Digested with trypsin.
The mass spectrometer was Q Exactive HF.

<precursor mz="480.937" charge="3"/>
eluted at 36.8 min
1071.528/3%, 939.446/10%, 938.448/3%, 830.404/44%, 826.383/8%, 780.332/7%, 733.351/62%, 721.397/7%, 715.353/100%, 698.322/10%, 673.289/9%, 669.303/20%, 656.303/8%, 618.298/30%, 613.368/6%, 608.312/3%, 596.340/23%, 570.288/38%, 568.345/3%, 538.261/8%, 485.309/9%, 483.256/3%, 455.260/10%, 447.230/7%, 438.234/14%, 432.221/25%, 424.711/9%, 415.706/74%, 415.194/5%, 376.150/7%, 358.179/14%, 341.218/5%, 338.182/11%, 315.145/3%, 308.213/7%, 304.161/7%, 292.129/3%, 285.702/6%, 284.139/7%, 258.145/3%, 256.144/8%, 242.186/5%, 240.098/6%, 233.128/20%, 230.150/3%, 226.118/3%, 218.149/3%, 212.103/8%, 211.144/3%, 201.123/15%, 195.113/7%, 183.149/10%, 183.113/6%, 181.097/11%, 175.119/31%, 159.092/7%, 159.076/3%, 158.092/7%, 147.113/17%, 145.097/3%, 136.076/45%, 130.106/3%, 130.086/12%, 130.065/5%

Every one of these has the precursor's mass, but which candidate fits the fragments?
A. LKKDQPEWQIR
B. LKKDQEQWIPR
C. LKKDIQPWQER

Result: C, LKKDIQPWQER. Compare the matched b and y ions: 5 for A, 5 for B and 9 for C.

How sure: 99%
Peak assignments:
ion	m/z
y1-NH3	158.092
imm W	159.092
y1	175.119
b2	242.186
y2	304.161
y5++	358.179
y3-NH3	415.194
y3	432.221
b4	485.309
y4	618.298
y5-NH3	698.322
y5	715.353
y6-NH3	826.383
y8	1071.528